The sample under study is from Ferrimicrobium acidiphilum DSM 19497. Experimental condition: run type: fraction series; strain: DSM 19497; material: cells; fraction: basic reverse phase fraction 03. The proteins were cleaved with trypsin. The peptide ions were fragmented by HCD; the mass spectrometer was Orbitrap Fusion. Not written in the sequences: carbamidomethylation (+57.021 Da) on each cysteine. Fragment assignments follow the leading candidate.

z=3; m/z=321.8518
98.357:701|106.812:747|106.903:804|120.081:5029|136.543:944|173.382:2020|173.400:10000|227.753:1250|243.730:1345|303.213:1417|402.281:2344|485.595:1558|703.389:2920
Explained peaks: 303.213 = y_2, 402.281 = y_3, 703.389 = y_5, 120.081 = F immonium
Assignment: FIDWVKR
Est. probability: 95%
PTMs: none
Chemical formula: C47H70N12O10
Calculated mass: 962.5338 Da
Share of listed intensity explained: 38%
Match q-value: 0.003
Protein's organism: Ferrimicrobium acidiphilum
Residues whose order the peaks leave open: F1-I2, D3-W4, K6-R7